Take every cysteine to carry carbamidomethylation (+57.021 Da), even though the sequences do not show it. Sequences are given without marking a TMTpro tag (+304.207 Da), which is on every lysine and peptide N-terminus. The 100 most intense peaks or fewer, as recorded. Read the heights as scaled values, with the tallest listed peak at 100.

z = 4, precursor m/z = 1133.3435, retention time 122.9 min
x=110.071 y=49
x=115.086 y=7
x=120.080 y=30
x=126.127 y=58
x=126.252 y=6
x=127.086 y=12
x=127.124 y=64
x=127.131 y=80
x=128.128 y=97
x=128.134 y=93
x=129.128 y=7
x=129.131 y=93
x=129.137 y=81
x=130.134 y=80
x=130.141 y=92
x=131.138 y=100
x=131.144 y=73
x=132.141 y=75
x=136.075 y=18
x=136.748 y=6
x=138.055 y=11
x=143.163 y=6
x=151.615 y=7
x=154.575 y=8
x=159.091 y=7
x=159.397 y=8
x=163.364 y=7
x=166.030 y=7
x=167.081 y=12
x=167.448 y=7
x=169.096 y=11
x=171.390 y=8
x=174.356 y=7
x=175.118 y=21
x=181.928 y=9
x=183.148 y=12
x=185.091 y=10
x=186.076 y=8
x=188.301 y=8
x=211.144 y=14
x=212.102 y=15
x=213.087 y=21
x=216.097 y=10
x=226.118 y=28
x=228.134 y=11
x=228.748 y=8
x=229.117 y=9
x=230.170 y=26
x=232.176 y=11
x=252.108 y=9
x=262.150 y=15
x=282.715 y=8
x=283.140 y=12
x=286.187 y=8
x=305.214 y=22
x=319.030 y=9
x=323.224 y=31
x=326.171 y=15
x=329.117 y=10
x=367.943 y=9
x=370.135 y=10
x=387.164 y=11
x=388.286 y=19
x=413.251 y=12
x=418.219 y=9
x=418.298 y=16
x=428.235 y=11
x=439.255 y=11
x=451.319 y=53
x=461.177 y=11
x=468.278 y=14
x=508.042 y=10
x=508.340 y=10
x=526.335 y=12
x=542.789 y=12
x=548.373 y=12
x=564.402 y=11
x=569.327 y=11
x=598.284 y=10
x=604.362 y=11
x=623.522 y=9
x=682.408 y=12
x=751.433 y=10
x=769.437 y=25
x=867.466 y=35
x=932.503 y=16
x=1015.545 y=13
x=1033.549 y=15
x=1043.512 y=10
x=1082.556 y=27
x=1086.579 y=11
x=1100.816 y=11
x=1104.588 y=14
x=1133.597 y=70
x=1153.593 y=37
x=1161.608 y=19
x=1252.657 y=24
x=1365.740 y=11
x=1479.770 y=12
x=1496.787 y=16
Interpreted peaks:
tag reporter: 126.127
tag reporter: 127.124
tag reporter: 127.131
tag reporter: 128.128
tag reporter: 128.134
tag reporter: 129.128
tag reporter: 129.131
tag reporter: 129.137
tag reporter: 130.134
tag reporter: 130.141
tag reporter: 131.138
tag reporter: 131.144
tag reporter: 132.141
immonium Y: 136.075
y(1): 175.118
internal AGP: 226.118
internal GPQ: 283.140
intact tag: 305.214
internal LDP: 326.171
internal TGNN: 387.164
internal PLLD: 439.255
b(1): 468.278
b(2): 569.327
b(3): 682.408
b(4)-H2O: 751.433
b(4): 769.437
y(8): 867.466
b(5): 932.503
b(6)-H2O: 1015.545
b(6): 1033.549
y(10): 1082.556
b(7)-H2O: 1086.579
b(7): 1104.588
y(11): 1153.593
b(8): 1161.608
y(12): 1252.657
y(13): 1365.740
y(14)-NH3: 1479.770
y(14): 1496.787
Plausible peptides:
  YTLSYTAGPQGSPLLDPDIQITGNNIMLVASQPALQGPER	fairly high
Modifications: only the fixed ones
Chemical formula: C194[13C]7H322N50[15N]2O64S
Precursor error: +0.3 ppm
Share of listed intensity explained: 64%
Bonds covered: 15 of 39
Source protein: Basement membrane-specific heparan sulfate proteoglycan core protein (Hspg2, Q05793)
Neutral mass: 4529.345 Da

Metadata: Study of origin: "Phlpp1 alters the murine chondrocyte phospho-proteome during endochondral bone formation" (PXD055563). Sample source (organism): Mus musculus. Sample conditions: material: chondrocytes; extract: total protein (unenriched); fraction: 09. Digestion: trypsin. The instrument was Orbitrap Fusion Lumos.